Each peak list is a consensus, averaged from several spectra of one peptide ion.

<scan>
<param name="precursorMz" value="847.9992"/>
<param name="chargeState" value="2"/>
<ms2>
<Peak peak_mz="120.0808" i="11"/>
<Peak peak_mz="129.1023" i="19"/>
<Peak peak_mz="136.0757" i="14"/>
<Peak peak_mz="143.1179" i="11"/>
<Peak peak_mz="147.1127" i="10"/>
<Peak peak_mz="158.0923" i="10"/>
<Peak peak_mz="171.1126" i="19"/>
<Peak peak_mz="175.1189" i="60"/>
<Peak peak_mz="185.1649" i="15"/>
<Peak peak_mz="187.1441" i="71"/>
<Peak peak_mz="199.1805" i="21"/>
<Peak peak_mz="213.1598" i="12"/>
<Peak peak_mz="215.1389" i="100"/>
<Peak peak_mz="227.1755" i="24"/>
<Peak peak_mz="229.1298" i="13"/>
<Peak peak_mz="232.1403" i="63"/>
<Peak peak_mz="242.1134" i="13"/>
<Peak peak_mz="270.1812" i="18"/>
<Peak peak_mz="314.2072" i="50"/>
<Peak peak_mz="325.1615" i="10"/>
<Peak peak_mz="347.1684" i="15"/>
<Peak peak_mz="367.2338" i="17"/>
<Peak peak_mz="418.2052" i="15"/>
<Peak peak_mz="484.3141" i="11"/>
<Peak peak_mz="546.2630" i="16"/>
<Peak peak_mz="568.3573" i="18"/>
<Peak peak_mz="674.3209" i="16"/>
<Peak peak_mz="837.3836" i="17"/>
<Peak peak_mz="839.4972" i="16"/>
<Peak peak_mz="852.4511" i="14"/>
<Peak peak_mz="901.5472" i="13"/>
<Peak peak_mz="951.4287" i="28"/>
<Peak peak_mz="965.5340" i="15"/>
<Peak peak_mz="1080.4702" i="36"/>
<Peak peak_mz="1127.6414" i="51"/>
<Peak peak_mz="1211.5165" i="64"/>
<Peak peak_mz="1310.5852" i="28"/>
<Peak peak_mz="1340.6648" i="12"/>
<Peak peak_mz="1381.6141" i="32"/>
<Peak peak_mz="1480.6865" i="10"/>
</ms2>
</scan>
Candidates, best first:
- LLANRPESALAVTLAR | 90%
PTMs: none; Formula: C74H131N23O22; Calculated mass: 1693.9839 Da; Backbone bonds with an ion: 4 of 15; Protein: Bifunctional protein PutA (putA, P09546); Location: 1109-1124; Protein's organism: Escherichia coli; Residues whose order the peaks leave open: A3-R5, P6-E7, S8-A15
Explained peaks: y1 (175.1189), y9 (901.5472), y11 (1127.6414), b2 (227.1755), b5 (568.3573), y1-NH3 (158.0923), y2-NH3 (229.1298), a2 (199.1805), int. VTL (314.2072)

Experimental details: The biological material was derived from Escherichia coli. Acquired with HCD fragmentation.